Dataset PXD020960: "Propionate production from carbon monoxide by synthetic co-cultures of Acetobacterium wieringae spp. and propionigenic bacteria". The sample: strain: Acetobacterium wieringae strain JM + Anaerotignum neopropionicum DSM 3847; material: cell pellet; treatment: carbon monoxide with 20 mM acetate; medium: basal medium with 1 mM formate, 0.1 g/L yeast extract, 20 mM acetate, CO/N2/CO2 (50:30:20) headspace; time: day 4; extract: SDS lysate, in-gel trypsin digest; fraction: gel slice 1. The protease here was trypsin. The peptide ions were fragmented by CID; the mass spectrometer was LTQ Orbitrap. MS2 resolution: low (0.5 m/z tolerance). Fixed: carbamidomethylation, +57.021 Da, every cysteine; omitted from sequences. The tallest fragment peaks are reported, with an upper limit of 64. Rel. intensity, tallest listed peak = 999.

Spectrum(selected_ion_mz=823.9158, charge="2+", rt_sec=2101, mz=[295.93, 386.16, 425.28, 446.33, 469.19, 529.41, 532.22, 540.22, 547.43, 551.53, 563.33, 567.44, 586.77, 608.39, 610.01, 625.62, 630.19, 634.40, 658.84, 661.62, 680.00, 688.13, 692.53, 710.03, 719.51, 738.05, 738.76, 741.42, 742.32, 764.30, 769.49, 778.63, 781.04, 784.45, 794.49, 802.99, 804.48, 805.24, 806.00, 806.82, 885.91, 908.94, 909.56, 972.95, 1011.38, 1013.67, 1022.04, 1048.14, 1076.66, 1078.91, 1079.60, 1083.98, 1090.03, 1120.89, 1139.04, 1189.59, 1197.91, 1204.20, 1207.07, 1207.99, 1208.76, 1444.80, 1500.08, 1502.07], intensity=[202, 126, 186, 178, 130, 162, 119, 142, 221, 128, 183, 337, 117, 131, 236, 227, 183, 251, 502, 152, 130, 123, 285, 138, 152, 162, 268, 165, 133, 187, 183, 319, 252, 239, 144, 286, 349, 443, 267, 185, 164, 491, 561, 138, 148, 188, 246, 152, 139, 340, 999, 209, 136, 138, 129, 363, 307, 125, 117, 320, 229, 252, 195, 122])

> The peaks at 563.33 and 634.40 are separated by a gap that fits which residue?
Gap of 71.07 observed, consistent with residue mass 71.04 for alanine (A).

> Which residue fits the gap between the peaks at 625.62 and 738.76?
The difference is 113.14, which corresponds to leucine or isoleucine (L/I), residue mass 113.08.

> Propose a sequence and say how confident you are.
VLILEGLDCANCAAK
Confidence: high

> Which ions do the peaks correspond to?
1079.60 (y10), 909.56 (y8), 738.76 (b7), 634.40 (y6), 625.62 (b6), 1013.67 (b9), 563.33 (y5), 661.62 (y12²⁺), 794.49 (y7)

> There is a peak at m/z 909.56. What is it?
m/z 909.56, ion y8, the last 8 residues (DCANCAAK), charge 1+.

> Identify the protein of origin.
Cd(2+)-exporting ATPase (cadA, A0ABY6HDZ5, Acetobacterium wieringae), residues 83 to 97.

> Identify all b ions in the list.
b6, b7 and b9.